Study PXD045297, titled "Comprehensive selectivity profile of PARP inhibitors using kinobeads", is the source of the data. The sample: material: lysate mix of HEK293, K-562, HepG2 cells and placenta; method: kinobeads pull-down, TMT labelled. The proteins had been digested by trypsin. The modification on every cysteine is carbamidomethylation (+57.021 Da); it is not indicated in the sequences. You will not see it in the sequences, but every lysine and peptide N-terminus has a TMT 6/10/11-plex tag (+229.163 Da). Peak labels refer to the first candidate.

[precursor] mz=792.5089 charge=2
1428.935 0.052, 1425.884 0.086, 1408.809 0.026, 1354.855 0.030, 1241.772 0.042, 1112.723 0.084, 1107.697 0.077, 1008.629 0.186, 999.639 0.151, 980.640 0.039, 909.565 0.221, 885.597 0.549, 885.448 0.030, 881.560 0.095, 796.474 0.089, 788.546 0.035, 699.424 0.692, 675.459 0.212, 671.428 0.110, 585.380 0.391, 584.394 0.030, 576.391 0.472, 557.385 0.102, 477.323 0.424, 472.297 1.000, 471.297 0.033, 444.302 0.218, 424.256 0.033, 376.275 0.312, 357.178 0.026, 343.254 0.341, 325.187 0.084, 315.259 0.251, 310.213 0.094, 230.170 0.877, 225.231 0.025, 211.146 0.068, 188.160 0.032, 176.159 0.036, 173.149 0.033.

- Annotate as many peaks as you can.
  internal PL 211.146
cleaved tag 230.170
internal PLV 310.213
a1 315.259
internal INP 325.187
b1 343.254
internal EIN 357.178
y1 376.275
internal NPLV 424.256
a2 444.302
b2 472.297
y2 477.323
a3 557.385
y3 576.391
b3 585.380
a4 671.428
y4 675.459
b4 699.424
y5 788.546
b5 796.474
a6 881.560
y6 885.597
b6 909.565
a7 980.640
y7 999.639
b7 1008.629
b8 1107.697
y8 1112.723
y9 1241.772

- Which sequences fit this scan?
  LEINPLVVTK
Match probability: 99%

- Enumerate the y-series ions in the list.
  y1, y2, y3, y4, y5, y6, y7, y8 and y9.